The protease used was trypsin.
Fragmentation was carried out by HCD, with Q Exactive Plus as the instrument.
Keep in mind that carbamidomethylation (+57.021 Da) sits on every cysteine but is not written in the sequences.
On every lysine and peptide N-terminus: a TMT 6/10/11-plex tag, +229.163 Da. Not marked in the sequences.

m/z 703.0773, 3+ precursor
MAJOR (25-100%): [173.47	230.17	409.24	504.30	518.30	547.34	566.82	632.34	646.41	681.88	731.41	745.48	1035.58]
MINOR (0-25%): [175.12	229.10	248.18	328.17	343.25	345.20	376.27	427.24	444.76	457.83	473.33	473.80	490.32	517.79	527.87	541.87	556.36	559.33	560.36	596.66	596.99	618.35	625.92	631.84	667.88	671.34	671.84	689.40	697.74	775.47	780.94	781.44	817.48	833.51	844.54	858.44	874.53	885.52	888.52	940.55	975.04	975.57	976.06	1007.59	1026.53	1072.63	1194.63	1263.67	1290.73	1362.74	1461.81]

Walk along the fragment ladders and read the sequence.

The neutral mass calculated from the precursor m/z 703.0773 and charge 3+ is 2106.210 Da.

The y-ion series, read from the C-terminus, with a start of 19.018 (water plus a proton):
y1 376.27: +357.25 = K(+229.16)
y2 490.32: +114.05 = N
y3 547.34: +57.02 = G
y4 646.41: +99.07 = V
y5 745.48: +99.07 = V
y6 844.54: +99.06 = V
y8 1072.63: +228.09 = a gap that could be M + P, or N + N
y10 1290.73: +218.10 = a gap that could be A + F
Step from the last y ion to MH+: 816.49 = a gap of unknown composition

In the b series, reading runs from the N-terminus and begins at a proton (1.007):
b1 345.20: +344.19 = D with the terminal +229.16
b3 817.48: +472.28 = a gap that could be D + K(+229.16)
b4 888.52: +71.04 = A
b5 1035.58: +147.06 = F
b7 1263.67: +228.09 = a gap that could be M + P, or N + N
b8 1362.74: +99.07 = V
b9 1461.81: +99.07 = V

That gives D<472.28>AF<228.09>VVVGNK; these steps do not settle the rest.

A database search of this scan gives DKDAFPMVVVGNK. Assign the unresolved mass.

472.28 Da is K(+229.16)D, whose residues add up to 472.285.
228.09 Da is PM, whose residues add up to 228.093.
The whole peptide comes to 2106.212 Da, against 2106.210 measured.

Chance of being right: 0.99
Fragment annotation: 229.10: int(PM), 230.17: tag ion, 328.17: int(PMV), 345.20: b1, 376.27: y1, 409.24: b3^2+, 427.24: int(PMVV), 444.76: b4^2+, 490.32: y2, 518.30: b5^2+, 547.34: y3, 566.82: b6^2+, 632.34: b7^2+, 646.41: y4, 681.88: b8^2+, 731.41: b9^2+, 745.48: y5, 780.94: b10^2+, 781.44: b10^2+ 13C, 817.48: b3, 844.54: y6, 888.52: b4, 1007.59: a5, 1035.58: b5, 1072.63: y8, 1263.67: b7, 1290.73: y10, 1362.74: b8, 1461.81: b9